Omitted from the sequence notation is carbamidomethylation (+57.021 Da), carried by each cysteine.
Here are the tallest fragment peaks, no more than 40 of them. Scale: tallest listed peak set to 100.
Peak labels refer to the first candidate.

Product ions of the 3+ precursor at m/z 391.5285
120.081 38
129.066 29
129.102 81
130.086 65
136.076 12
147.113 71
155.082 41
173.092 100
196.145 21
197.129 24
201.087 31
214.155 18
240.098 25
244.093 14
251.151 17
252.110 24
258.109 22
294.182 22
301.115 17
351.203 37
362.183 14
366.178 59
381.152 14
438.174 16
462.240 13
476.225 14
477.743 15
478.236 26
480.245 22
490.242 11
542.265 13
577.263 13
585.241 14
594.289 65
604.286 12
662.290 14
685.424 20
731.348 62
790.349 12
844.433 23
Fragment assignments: a2 173.092, y1-H2O 129.102, y1 147.113, y1-NH3 130.086, y5 594.289, y6 731.348, y6++ 366.178, imm(F) 120.081, y3 351.203, b2 201.087, y8-NH3++ 478.236, EQ-H2O internal 240.098, HN internal 252.110, y7 844.433, y2 294.182, EQ internal 258.109, y4 480.245, NEG internal 301.115, LH internal 251.151, HNEG internal 438.174, y8-H2O++ 477.743, NE internal 244.093, HNE internal 381.152, y9-H2O++ 542.265, y4-H2O 462.240, y5-NH3 577.263
Hits:
1) AEQLHNEGFK (confident)
Chemical formula: C51H77N15O17; Theoretical neutral mass: 1171.5622 Da; Matched intensity: 78%; Bonds covered: 8 of 9; Taxon: Homo sapiens; Measured neutral mass: 1171.564 Da

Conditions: In terms of species, the sample is from Homo sapiens. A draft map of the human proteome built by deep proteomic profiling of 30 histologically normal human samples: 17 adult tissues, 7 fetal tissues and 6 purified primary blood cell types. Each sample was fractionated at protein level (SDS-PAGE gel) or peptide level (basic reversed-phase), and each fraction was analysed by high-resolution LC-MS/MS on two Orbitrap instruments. The sample: clinical group: histologically normal; time: fetal; material: liver; extract: basic reversed-phase peptide fractionation; method: basic reversed-phase fractionation, LTQ Orbitrap Elite; fraction: 05. MS/MS fragmentation: HCD.